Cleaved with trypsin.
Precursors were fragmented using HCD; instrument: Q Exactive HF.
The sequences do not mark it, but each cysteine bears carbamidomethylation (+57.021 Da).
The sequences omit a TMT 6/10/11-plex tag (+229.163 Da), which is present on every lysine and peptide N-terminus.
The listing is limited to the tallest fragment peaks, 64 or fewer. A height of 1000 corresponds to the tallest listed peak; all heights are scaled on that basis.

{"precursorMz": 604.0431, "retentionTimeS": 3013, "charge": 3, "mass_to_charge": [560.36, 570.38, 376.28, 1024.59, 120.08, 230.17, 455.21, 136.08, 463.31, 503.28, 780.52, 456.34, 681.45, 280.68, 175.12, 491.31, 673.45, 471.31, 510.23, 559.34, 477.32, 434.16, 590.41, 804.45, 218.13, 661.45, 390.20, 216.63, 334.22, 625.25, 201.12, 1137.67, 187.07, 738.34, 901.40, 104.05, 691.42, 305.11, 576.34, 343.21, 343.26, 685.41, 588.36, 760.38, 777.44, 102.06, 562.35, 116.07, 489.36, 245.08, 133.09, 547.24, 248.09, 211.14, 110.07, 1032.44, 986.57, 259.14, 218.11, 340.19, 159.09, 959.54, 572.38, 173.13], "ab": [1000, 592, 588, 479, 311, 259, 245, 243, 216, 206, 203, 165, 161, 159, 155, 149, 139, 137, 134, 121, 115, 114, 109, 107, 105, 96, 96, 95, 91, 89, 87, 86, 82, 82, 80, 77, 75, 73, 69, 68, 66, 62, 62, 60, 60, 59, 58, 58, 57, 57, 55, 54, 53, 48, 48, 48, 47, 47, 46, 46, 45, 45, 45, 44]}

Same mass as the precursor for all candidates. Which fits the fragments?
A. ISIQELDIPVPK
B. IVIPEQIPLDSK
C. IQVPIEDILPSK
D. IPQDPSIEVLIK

C; IQVPIEDILPSK.

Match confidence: 0.99
Peak assignments:
560.36  y3
570.38  b3
376.28  y1
1024.59  b7
230.17  tag ion
455.21  internal-PIED
463.31  y2
780.52  b5
280.68  y3 2+
673.45  y4
471.31  b2
1137.67  b8
343.26  b1
102.06  immonium E
245.08  internal-ED
211.14  internal-PI
340.19  internal-PIE
Another precursor seems to contribute: LLPQVMYLDGYDR, charge 3, m/z 604.66; its peaks: y1 175.12, b2 456.34, y4 510.23, y5 625.25, b4 681.45, y6 738.34, y7 901.40